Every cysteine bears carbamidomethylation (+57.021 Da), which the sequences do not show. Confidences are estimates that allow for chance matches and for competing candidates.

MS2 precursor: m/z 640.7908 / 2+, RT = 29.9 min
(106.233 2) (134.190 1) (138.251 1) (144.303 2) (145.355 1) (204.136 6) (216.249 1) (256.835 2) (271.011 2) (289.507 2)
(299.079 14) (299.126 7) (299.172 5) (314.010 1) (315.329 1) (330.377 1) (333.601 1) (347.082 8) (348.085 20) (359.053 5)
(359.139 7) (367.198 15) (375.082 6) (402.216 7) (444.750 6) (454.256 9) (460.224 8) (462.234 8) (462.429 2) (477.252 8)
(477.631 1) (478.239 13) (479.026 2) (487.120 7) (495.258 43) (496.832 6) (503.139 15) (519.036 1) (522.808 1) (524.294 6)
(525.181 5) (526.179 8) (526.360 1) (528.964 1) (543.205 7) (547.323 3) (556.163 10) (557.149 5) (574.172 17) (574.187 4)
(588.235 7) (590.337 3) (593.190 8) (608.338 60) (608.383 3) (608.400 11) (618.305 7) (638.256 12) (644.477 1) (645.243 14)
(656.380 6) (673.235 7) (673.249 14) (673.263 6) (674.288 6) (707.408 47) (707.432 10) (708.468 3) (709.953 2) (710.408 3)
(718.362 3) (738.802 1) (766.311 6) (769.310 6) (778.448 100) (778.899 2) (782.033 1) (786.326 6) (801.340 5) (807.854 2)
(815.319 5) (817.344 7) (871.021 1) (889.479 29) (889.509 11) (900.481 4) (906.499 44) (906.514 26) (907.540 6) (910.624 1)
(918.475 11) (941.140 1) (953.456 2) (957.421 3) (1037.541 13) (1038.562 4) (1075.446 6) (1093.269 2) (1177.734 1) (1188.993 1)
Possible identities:
* Y[Phospho]MQAVIQYGK	99%
PTMs: phosphorylation on Y1
Molecular formula: C55H86N13O18PS
Bonds covered: 8 of 9
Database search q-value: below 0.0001
Protein: Peptidyl-prolyl cis-trans isomerase FKBP5 (FKBP5, Q13451)
Protein's organism: Homo sapiens
Neutral mass: 1279.567 Da
Peak labels: 204.136 = y2; 299.172 = internal QAV; 347.082 = a2; 367.198 = y3; 375.082 = b2; 462.234 = internal IQYG; 478.239 = y4-NH3; 495.258 = y4; 503.139 = b3; 556.163 = b4-H2O; 557.149 = b4-NH3; 574.172 = b4; 608.338 = y5; 645.243 = a5; 673.235 = b5; 707.408 = y6; 769.310 = b6-NH3; 778.448 = y7; 786.326 = b6; 889.479 = y8-NH3; 906.499 = y8; 1037.541 = y9

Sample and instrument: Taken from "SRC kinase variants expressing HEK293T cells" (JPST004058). The biological source of the sample is Homo sapiens. Sample details: strain: HEK293T; material: cell lysate; extract: TiO2 phosphopeptide enrichment. Digested with trypsin.